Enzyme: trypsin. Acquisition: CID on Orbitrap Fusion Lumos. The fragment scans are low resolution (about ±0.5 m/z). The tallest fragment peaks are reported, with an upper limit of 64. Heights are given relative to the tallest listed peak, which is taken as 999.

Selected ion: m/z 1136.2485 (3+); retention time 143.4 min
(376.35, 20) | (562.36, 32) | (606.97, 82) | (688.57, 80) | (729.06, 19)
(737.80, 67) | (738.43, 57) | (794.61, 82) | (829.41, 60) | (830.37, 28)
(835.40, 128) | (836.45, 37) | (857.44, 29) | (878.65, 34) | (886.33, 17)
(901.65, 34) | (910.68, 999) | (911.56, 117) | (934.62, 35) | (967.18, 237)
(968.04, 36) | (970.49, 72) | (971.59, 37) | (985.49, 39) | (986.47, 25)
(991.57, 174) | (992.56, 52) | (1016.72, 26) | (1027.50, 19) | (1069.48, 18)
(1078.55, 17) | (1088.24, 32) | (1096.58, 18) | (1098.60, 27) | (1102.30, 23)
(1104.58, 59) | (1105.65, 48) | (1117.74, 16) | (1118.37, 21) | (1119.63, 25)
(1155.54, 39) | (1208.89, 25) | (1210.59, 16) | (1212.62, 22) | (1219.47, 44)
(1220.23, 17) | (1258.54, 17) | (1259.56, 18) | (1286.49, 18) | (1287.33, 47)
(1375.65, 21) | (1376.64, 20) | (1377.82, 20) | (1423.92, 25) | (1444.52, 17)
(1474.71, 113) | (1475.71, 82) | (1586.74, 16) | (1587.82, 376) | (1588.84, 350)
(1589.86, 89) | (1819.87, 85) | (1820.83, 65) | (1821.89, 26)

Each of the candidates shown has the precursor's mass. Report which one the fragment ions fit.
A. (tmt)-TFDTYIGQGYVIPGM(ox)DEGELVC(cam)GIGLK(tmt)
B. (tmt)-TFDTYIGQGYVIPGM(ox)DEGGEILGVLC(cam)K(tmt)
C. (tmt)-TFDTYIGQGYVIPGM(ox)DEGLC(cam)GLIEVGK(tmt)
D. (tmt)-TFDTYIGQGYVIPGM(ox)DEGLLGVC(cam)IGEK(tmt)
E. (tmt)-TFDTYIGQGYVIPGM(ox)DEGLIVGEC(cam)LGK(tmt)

(tmt)-TFDTYIGQGYVIPGM(ox)DEGLLGVC(cam)IGEK(tmt), labeled D. The number of matched b and y ions is 15 for A, 14 for B, 15 for C, 19 for D and 17 for E.

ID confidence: 98%
Labelled peaks:
  562.36 y3
  606.97 b9^2
  688.57 b10^2
  794.61 b12^2
  829.41 a5
  835.40 y5
  836.45 y5 M+1
  857.44 b5
  910.68 y15^2
  934.62 y6
  967.18 y16^2
  970.49 b6
  971.59 b6 M+1
  991.57 y7
  992.56 y7 M+1
  1016.72 y17^2
  1027.50 b7
  1104.58 y8
  1105.65 y8 M+1
  1155.54 b8
  1212.62 b9
  1375.65 b10
  1376.64 b10 M+1
  1474.71 b11
  1475.71 b11 M+1
  1587.82 b12
  1588.84 b12 M+1
  1819.87 y15
  1820.83 y15 M+1